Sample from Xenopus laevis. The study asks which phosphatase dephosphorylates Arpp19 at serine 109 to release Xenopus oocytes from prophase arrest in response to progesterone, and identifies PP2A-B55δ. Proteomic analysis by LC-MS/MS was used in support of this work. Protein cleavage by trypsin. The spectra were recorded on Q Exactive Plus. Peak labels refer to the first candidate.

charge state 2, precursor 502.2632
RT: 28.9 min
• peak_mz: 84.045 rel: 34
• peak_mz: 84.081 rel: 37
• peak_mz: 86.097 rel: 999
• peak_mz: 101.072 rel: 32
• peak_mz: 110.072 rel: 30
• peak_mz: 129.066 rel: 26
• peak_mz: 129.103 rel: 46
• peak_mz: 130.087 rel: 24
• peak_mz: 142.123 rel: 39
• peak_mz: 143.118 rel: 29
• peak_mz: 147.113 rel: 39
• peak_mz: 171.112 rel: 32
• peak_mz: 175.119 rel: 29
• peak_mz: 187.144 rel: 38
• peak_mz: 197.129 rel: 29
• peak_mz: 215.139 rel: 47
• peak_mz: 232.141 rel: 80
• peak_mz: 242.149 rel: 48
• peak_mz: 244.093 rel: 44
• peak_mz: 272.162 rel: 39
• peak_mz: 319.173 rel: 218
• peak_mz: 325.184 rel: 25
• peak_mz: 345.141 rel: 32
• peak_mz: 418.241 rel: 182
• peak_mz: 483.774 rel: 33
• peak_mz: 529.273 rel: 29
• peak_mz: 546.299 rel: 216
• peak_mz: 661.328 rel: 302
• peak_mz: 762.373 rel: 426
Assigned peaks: y1+ +R (175.119), y2+ +G (232.141), y3+ +S (319.173), y4+ +V (418.241), y5+ +Q (546.299), y6+ +D (661.328), y7+ +T (762.373), b2+ +AG (129.066), b3+ +L (242.149), y5-NH3+ (529.273), b4-H2O+ (325.184), a2+ (101.072), internal-GL-CO (143.118), internal-GL (171.112), internal-LT-CO (187.144), internal-LT-H2O (197.129), internal-LT (215.139), internal-DQ (244.093), internal-GLT (272.162), internal-TDQ (345.141), imm(Q-NH3) (84.045), imm(L/I) (86.097)
Candidate: AGLTDQVSGR - 99%
Molecular formula: C40H70N14O16
Monoisotopic mass: 1002.5094 Da
Matched intensity: 92%
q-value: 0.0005
Protein: Atlastin-2 (atl2, Q6GN29)
Position in protein: 556-565